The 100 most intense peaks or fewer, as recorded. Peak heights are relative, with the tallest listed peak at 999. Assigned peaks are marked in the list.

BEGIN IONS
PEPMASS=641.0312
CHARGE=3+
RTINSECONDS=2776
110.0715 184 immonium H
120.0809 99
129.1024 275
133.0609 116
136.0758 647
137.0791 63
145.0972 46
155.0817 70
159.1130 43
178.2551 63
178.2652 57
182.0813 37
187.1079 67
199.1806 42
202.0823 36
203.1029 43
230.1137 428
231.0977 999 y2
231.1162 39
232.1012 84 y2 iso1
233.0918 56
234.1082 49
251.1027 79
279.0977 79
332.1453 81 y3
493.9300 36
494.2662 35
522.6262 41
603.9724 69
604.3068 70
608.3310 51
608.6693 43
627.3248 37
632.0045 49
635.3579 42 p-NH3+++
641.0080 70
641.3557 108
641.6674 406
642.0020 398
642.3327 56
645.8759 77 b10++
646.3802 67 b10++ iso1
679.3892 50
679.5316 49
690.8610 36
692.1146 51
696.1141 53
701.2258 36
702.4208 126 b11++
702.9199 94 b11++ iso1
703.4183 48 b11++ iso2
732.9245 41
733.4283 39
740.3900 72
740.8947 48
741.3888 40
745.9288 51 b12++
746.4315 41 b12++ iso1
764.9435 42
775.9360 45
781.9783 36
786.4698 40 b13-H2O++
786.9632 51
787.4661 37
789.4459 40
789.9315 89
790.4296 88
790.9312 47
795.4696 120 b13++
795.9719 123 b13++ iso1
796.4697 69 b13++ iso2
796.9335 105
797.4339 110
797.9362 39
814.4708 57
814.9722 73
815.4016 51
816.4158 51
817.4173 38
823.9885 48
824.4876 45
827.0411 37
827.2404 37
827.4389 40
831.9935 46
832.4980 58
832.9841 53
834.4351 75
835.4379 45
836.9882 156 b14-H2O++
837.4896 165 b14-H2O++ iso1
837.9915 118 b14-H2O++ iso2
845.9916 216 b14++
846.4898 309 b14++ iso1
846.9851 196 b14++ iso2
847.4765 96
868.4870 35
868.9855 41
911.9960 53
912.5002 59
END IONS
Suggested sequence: NRIKVWKDHLISVTPD
Chance of being right: 90%
Close rivals: -
Modifications: none; Mass error: +7.1 ppm; Matched intensity: 36%; Cleavages seen: 5 of 15; Source protein: Inter-alpha-trypsin inhibitor heavy chain H5 (ITIH5, Q86UX2); Location: 338-353; Precursor neutral mass: 1920.072 Da; Order taken from the database: N1-L10, P15-D16

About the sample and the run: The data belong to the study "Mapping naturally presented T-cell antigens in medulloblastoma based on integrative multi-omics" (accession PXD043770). The sample comes from Homo sapiens. Immunopeptidomics atlas of medulloblastoma: HLA class I and class II peptides were immunoprecipitated from tumors of patients and sequenced by LC-MS/MS to find tumor-associated antigens, compared against a benign immunopeptidome database and integrated with transcriptomic and epigenetic data. Each tumor gives HLA class I and, for some, class II eluates, often with repeated injections. Experimental condition: material: brain tumor tissue; clinical group: medulloblastoma; extract: HLA class II immunoprecipitation (Tü39 and L243). Enzyme: none (no digestion step). Fragmentation by HCD; spectra measured on Orbitrap Fusion Lumos.